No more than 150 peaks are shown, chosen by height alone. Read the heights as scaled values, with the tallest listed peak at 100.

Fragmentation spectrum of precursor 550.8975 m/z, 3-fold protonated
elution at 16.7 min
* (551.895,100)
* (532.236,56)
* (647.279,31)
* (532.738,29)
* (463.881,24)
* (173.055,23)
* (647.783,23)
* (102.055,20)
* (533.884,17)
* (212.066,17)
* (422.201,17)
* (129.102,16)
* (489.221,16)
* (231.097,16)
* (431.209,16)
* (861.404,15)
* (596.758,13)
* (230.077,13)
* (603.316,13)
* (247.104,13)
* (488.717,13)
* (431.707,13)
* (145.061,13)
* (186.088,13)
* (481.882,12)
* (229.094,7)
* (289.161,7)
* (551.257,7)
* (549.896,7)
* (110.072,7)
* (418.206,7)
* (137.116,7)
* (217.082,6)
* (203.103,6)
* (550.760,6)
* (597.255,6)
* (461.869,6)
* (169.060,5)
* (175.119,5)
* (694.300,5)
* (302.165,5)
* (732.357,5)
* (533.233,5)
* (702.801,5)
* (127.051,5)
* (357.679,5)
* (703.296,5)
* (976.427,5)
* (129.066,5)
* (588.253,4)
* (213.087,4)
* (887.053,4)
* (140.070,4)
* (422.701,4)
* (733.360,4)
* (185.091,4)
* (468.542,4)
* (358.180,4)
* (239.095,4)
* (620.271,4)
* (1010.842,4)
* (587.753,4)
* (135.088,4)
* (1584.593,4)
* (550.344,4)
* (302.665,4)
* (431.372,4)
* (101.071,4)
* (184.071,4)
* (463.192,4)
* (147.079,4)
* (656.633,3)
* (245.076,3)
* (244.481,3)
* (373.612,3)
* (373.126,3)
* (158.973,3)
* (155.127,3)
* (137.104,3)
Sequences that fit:
1. DGGQTESN(+0.98)EEGKENR: 99%
Matched intensity: 57%
Cleavages seen: 12 of 14
Protein match: Ubiquitin-associated protein 2-like (UBAP2L, Q14157)
Protein positions: 110-124
Protein's organism: Homo sapiens
Residues whose order the peaks leave open: D1-G2, G11-K12
Annotation: 101.071: Q immonium, 102.055: E immonium, 145.061: a_2, 173.055: b_2, 175.119: y_1, 186.088: internal GQ, 203.103: internal TE-CO, 212.066: b_3-H2O, 213.087: internal TE-H2O, 217.082: internal ES, 230.077: b_3, 231.097: internal TE, 245.076: internal N(+0.98)E, 289.161: y_2, 302.165: y_5++, 302.665: y_5++ M+1, 357.679: y_6-H2O++, 358.180: y_6-H2O++ M+1, 418.206: y_3, 422.201: y_7-H2O++, 422.701: y_7-H2O++ M+1, 431.209: y_7++, 431.707: y_7++ M+1, 488.717: y_8++, 532.236: y_9++, 532.738: y_9++ M+1, 587.753: y_10-H2O++, 588.253: y_10-NH3++, 596.758: y_10++, 597.255: y_10++ M+1, 603.316: y_5, 647.279: y_11++, 647.783: y_11++ M+1, 702.801: y_12-NH3++, 703.296: y_12-NH3++ M+1, 732.357: y_6, 733.360: y_6 M+1, 861.404: y_7, 976.427: y_8

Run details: Source organism: Homo sapiens. Sample details: material: formalin-fixed paraffin-embedded tumor tissue; clinical group: diffuse large B-cell lymphoma; mixed: patient tumor and super-SILAC cell line standard; extract: tryptic peptides, strong anion exchange fractionation. Protease for the digest: trypsin. Fragmentation mode: HCD.